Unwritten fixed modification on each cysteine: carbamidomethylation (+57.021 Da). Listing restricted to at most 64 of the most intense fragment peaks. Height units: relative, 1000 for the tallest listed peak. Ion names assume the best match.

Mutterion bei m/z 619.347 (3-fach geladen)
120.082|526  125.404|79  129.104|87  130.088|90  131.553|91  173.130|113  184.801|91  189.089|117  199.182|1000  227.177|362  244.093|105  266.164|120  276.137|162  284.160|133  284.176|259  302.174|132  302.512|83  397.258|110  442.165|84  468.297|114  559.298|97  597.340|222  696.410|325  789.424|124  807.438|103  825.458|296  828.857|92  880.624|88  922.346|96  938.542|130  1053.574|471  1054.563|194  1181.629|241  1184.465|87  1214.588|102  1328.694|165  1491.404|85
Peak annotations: {"284.176": "y2", "397.258": "y3", "468.297": "y4", "597.340": "y5", "696.410": "y6", "825.458": "y7", "938.542": "y8", "1053.574": "y9", "1181.629": "y10", "1328.694": "y11", "227.177": "b2", "129.104": "y1-18", "130.088": "y1-17", "266.164": "y2-18", "807.438": "y7-18", "199.182": "a2", "189.089": "int(TS)", "244.093": "int(QD)", "276.137": "int(FQ)", "302.174": "int(LTS)", "120.082": "Imm-F"}
Hits:
  LLTSLFQDLQ[Deamidated]VEALHK (confidence 0.99)
Modifications: deamidation on Q10
Calculated monoisotopic mass: 1855.0091 Da
Share of listed intensity explained: 76%
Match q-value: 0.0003
Residues whose order the peaks leave open: T3-L5, H15-K16

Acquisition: Proteins were subjected to digestion with trypsin. The mass spectrometer used was Orbitrap Exploris 480, with HCD as the fragmentation method.